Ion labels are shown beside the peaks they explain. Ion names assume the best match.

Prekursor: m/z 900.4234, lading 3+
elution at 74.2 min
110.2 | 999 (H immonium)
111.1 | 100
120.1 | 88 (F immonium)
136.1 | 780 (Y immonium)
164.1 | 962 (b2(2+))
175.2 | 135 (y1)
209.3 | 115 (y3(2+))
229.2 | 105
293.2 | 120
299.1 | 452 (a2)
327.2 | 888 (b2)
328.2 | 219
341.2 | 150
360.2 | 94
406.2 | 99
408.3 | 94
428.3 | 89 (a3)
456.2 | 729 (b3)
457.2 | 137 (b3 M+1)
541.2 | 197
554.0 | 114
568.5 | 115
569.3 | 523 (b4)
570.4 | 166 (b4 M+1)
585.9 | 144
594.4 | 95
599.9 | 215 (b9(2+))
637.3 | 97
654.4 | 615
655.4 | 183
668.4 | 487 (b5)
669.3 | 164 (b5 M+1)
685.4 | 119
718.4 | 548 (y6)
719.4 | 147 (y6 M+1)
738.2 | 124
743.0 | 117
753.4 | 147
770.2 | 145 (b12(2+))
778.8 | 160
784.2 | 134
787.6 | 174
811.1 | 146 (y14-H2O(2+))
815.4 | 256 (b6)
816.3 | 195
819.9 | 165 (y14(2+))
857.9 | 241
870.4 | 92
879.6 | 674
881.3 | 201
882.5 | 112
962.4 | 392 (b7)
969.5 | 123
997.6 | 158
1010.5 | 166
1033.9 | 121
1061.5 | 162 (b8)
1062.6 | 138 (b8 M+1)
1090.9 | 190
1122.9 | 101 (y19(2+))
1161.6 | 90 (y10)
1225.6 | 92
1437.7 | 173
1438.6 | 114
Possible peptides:
1. YYEIVFM(ox)VHPDQSEQVPGM(ox)IER	very high, 99%
Precursor mass error: +2.8 ppm
Backbone bonds with an ion: 12 of 21
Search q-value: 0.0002

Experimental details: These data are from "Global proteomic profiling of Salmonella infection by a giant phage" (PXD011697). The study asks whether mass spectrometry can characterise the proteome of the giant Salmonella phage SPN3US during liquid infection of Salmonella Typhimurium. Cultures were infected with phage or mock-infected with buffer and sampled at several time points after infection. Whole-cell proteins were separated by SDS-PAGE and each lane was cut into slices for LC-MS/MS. Conditions of this sample: organism: Salmonella enterica serovar Typhimurium; material: cells; medium: M9CA medium with glucose. Enzyme: trypsin. Instrument | Orbitrap Fusion Lumos. Expect fragment mass errors of up to 0.5 m/z.